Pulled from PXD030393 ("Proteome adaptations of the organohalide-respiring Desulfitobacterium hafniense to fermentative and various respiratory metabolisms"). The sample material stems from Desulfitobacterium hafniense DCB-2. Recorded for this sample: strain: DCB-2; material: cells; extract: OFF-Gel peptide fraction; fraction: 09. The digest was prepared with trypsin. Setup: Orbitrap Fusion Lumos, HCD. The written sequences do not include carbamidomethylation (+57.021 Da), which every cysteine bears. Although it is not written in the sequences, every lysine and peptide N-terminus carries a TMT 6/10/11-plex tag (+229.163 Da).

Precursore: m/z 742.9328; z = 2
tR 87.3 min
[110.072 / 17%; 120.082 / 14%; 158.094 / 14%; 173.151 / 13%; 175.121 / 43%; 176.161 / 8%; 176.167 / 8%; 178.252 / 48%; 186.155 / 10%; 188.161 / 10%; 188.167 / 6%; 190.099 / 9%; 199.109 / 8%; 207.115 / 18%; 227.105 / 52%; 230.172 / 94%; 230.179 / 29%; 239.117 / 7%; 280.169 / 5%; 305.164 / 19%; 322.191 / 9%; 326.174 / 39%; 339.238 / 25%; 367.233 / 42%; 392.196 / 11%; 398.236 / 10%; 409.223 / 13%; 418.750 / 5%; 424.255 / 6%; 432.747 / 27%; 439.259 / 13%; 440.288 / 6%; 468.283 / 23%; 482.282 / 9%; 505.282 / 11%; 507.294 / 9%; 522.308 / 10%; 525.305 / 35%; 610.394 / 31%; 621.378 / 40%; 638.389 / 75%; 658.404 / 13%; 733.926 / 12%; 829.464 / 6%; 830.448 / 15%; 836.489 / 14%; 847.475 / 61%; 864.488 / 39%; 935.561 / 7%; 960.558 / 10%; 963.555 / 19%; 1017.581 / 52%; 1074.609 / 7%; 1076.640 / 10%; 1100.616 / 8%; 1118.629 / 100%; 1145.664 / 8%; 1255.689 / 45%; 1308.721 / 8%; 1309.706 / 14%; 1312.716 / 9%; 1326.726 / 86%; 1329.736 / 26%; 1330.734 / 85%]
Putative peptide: HTGLPEVLSFR (confidence 0.99)
Formula: C65[13C]4H110N17[15N]O18
Theoretical neutral mass: 1483.8350 Da
Explained intensity: 68%
Cleavages seen: 9 of 10
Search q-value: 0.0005
Protein match: Diaminopimelate decarboxylase (lysA, B8G0D4)
Neutral mass: 1483.851 Da
Order taken from the database: P5-E6
Identified fragments:
m/z 110.072: H immonium
m/z 120.082: F immonium
m/z 158.094: y1-NH3
m/z 175.121: y1
m/z 199.109: int(PE-CO)
m/z 227.105: int(PE)
m/z 230.172: intact tag
m/z 305.164: y2-NH3
m/z 322.191: y2
m/z 326.174: int(PEV)
m/z 339.238: a1
m/z 367.233: b1
m/z 392.196: y3-NH3
m/z 409.223: y3
m/z 432.747: b6^2
m/z 439.259: int(LPEV)
m/z 440.288: a2
m/z 468.283: b2
m/z 482.282: b7^2
m/z 505.282: y4-NH3
m/z 507.294: b3-H2O
m/z 522.308: y4
m/z 525.305: b3
m/z 610.394: a4
m/z 621.378: y5
m/z 638.389: b4
m/z 733.926: p-H2O^2
m/z 829.464: y7-H2O
m/z 830.448: y7-NH3
m/z 836.489: a6
m/z 847.475: y7
m/z 864.488: b6
m/z 935.561: a7
m/z 960.558: y8
m/z 963.555: b7
m/z 1017.581: y9
m/z 1076.640: b8
m/z 1100.616: y10-H2O
m/z 1118.629: y10
m/z 1145.664: b9-H2O